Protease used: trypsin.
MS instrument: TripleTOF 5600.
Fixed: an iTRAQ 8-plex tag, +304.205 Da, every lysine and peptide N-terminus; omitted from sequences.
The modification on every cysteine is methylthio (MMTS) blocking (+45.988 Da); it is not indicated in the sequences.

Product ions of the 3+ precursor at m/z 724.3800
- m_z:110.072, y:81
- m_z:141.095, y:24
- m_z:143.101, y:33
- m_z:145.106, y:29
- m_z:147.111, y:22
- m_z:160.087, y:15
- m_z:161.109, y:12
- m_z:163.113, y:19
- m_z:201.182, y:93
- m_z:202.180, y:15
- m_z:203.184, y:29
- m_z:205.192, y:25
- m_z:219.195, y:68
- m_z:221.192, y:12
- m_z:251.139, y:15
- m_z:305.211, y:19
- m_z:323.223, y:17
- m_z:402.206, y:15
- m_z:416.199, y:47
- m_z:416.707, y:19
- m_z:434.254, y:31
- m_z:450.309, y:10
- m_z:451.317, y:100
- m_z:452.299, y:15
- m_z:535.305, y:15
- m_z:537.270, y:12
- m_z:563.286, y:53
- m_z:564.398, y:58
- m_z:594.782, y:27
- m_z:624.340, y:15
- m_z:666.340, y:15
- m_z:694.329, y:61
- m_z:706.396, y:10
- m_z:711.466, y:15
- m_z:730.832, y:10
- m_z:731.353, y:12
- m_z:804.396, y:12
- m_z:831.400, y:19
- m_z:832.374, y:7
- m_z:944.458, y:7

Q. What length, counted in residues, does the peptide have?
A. 13 residues.

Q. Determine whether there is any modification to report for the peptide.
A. Nope.

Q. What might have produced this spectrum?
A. EEMHLEDSANFIK 0.99

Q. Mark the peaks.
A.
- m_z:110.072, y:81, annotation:immonium H
- m_z:141.095, y:24, annotation:?
- m_z:143.101, y:33, annotation:?
- m_z:145.106, y:29, annotation:?
- m_z:147.111, y:22, annotation:?
- m_z:160.087, y:15, annotation:?
- m_z:161.109, y:12, annotation:?
- m_z:163.113, y:19, annotation:?
- m_z:201.182, y:93, annotation:?
- m_z:202.180, y:15, annotation:?
- m_z:203.184, y:29, annotation:?
- m_z:205.192, y:25, annotation:?
- m_z:219.195, y:68, annotation:?
- m_z:221.192, y:12, annotation:?
- m_z:251.139, y:15, annotation:?
- m_z:305.211, y:19, annotation:tag ion
- m_z:323.223, y:17, annotation:?
- m_z:402.206, y:15, annotation:?
- m_z:416.199, y:47, annotation:b4 2+
- m_z:416.707, y:19, annotation:?
- m_z:434.254, y:31, annotation:b1
- m_z:450.309, y:10, annotation:?
- m_z:451.317, y:100, annotation:y1
- m_z:452.299, y:15, annotation:?
- m_z:535.305, y:15, annotation:a2
- m_z:537.270, y:12, annotation:b6 2+
- m_z:563.286, y:53, annotation:?
- m_z:564.398, y:58, annotation:y2
- m_z:594.782, y:27, annotation:b7 2+
- m_z:624.340, y:15, annotation:?
- m_z:666.340, y:15, annotation:a3
- m_z:694.329, y:61, annotation:b3
- m_z:706.396, y:10, annotation:?
- m_z:711.466, y:15, annotation:y3
- m_z:730.832, y:10, annotation:b10 2+
- m_z:731.353, y:12, annotation:?
- m_z:804.396, y:12, annotation:?
- m_z:831.400, y:19, annotation:b4
- m_z:832.374, y:7, annotation:?
- m_z:944.458, y:7, annotation:?

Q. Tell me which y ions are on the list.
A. y1, y2 and y3.

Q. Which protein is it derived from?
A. Sarcoplasmic/endoplasmic reticulum calcium ATPase 2 (ATP2A2, P16615), residues 573 to 585.